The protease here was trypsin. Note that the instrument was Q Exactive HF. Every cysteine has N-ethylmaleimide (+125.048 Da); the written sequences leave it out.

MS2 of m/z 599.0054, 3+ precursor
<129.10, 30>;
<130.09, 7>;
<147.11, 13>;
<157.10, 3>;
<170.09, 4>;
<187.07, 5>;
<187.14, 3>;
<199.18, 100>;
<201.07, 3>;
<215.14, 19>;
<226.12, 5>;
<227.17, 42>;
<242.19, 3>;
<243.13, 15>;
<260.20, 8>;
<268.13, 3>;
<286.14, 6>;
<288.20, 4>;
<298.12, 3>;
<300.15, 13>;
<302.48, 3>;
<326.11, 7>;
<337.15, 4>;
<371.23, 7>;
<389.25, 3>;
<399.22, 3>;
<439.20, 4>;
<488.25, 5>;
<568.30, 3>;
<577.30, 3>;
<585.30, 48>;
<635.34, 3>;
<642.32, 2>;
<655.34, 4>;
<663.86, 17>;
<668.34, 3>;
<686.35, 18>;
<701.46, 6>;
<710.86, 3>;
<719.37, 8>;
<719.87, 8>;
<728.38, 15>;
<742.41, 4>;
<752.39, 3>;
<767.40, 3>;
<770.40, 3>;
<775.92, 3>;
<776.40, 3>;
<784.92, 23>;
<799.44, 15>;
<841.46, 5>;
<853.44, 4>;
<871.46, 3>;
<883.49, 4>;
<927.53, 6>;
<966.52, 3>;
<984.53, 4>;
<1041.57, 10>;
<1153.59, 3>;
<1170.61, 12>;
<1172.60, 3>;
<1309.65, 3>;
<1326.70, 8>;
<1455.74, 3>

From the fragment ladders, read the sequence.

Given a precursor m/z of 599.0054 and a charge of 3+, the neutral mass equals 1793.994 Da.

From a start of water plus a proton (19.018), the y ions read from the C-terminal end:
y1 147.11: +128.09 = K
y2 260.20: +113.09 = L/I
y3 488.25: +228.05 = C(+125.05)
y4 585.30: +97.05 = P
y5 686.35: +101.05 = T
y6 799.44: +113.09 = L/I
y7 927.53: +128.09 = K
y8 1041.57: +114.04 = N
y9 1170.61: +129.04 = E
y ion 1326.70: +156.09 = a gap consistent with R, or G + V
y ion 1455.74: +129.04 = E
Last y ion to whole peptide (MH+): 339.26 = a gap, not read here

These steps get as far as <339.26>E<156.09>ENKLTPCLK, leaving the gaps open. Read L as L or I.

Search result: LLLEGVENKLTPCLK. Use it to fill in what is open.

The gap of 339.26 is LLL, calculated 339.252.
The gap of 156.09 is GV, calculated 156.090.
The whole peptide comes to 1793.996 Da, against 1793.994 measured.

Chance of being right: 99%
Peaks accounted for: 199.18 a2; 585.30 y4; 227.17 b2; 129.10 y1-H2O; 784.92 y13²⁺; 215.14 int. LT; 686.35 y5; 663.86 y11²⁺; 728.38 y12²⁺; 243.13 int. LE; 799.44 y6; 300.15 int. LEG; 147.11 y1; 1170.61 y9; 1041.57 y8; 719.87 y12-H2O²⁺ M+1; 719.37 y12-H2O²⁺; 1326.70 y11; 260.20 y2; 130.09 y1-NH3; 326.11 int. PC; 286.14 int. EGV; 927.53 y7; 488.25 y3; 187.07 int. EG; 841.46 y14²⁺; 655.34 y11-NH3²⁺; 439.20 int. PCL; 298.12 int. PC-CO; 668.34 y5-H2O; 242.19 y2-H2O; 577.30 y9-NH3²⁺; 187.14 int. LT-CO; 157.10 int. GV; 635.34 y10²⁺; 776.40 y13-NH3²⁺; 1153.59 y9-NH3; 775.92 y13-H2O²⁺; 268.13 int. EGV-H2O; 1455.74 y12; 399.22 int. LEGV